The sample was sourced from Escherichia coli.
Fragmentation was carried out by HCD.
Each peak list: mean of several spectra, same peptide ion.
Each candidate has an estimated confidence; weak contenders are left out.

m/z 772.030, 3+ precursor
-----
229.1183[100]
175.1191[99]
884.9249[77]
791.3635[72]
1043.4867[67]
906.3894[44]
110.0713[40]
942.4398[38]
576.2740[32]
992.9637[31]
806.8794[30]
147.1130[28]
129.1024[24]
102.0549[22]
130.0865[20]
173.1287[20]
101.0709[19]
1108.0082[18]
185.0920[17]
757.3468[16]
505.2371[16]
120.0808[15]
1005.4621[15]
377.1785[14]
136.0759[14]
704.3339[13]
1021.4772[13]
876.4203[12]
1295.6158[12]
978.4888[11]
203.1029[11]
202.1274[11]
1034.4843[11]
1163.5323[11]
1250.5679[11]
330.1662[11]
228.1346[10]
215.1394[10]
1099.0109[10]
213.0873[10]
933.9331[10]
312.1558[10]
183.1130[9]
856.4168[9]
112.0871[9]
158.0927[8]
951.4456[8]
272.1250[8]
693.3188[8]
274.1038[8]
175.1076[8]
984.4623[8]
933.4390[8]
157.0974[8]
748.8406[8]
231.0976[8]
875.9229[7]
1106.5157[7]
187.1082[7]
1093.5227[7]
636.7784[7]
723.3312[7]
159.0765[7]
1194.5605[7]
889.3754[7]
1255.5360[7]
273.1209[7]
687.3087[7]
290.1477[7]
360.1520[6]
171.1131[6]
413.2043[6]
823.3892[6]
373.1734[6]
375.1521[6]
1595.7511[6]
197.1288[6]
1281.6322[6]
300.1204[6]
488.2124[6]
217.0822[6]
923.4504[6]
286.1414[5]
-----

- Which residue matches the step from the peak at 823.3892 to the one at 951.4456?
  That is a gap of 128.0564, so it matches glutamine (Q) (residue mass 128.0586).

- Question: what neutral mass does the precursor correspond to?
  Take the m/z, subtract 1.00728, multiply what remains by 3, and you get 2313.068 Da.

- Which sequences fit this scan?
  VETTDGVVQLSGTVDSQAQSDR + a sodium ion in place of a proton (+21.982 Da) (site open)
Estimated confidence: high

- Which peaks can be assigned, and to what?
  y1 175.1191 | y2 290.1477 | y3 377.1785 | y4 505.2371 | y5 576.2740 | y6 704.3339 | y7 791.3635 | y8 906.3894 | y9 1005.4621 | y10 1106.5157 | y11 1163.5323 | y12 1250.5679 | y18++ 942.4398 | y19++ 992.9637 | y20++ 1043.4867 | y21++ 1108.0082 | b2 229.1183 | b3 330.1662 | b8 823.3892 | b9 951.4456 | y1-NH3 158.0927 | y2-NH3 273.1209 | y3-NH3 360.1520 | y4-NH3 488.2124 | y6-NH3 687.3087 | y18-NH3++ 933.9331 | y20-H2O++ 1034.4843 | y21-H2O++ 1099.0109 | b3-H2O 312.1558 | b4-H2O 413.2043 | a9 923.4504 | internal GV-CO 129.1024 | internal GV 157.0974 | internal GT 159.0765 | internal TT-CO 175.1076 | internal TT-H2O 185.0920 | internal TT 203.1029 | internal ET-H2O 213.0873 | internal VQ 228.1346 | internal ET 231.0976 | internal GTVD 373.1734 | Imm-Q 101.0709 | Imm-E 102.0549 | Imm-R-NH3 112.0871

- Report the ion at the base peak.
  m/z 229.1183: b2, the first 2 residues (VE), charge 1+.

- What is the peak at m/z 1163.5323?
  The ion at m/z 1163.5323 is y11, corresponding to the last 11 residues (GTVDSQAQSDR), charge 1+.

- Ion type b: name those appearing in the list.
  b2, b3, b8 and b9.